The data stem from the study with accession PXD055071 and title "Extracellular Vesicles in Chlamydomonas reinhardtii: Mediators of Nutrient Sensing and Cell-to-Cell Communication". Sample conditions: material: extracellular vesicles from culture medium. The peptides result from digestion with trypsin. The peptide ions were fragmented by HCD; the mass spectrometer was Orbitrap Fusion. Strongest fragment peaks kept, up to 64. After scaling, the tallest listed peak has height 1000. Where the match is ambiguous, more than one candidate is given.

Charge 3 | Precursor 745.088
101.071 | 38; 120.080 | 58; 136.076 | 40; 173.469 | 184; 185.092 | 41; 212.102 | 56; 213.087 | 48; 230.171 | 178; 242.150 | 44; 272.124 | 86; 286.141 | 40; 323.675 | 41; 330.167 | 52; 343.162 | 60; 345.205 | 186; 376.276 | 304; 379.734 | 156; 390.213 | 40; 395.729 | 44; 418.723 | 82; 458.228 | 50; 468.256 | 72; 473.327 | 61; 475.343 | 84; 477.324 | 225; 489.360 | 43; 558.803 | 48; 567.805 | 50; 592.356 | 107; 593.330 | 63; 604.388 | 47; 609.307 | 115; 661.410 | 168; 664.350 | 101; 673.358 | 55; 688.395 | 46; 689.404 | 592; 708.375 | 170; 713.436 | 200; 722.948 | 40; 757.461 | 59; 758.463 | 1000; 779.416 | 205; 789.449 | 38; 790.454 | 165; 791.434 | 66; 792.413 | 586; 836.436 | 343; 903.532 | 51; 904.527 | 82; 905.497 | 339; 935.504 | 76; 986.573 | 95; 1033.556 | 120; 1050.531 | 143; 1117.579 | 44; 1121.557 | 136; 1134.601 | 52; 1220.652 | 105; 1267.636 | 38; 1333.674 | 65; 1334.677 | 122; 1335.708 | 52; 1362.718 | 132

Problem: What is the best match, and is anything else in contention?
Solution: {"(tmt)-DFTAQIQTLDIPGEVK(tmt)": "confident, 99%"}

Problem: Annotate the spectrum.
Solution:
mz,ion
101.071,immonium Q
120.080,immonium F
230.171,whole tag
286.141,internal GEV
330.167,internal TLD
376.276,y1
379.734,y5^2
458.228,internal QTLD
475.343,y2
604.388,y3
661.410,y4
664.350,b4
758.463,y5
792.413,b5
905.497,b6
986.573,y7
1033.556,b7
1117.579,b8-NH3
1134.601,b8
1362.718,b10

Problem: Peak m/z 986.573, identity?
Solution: The peak at m/z 986.573 comes from y7, that is, the last 7 residues (DIPGEVK), charge 1+.

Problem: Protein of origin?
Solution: Elongation factor Tu, chloroplastic (CHLRE_12g498600v5, A0A2K3D3E1), residues 397 to 412 (other genes whose proteins hold it: 1).

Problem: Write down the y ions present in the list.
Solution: y1, y2, y3, y4, y5 and y7.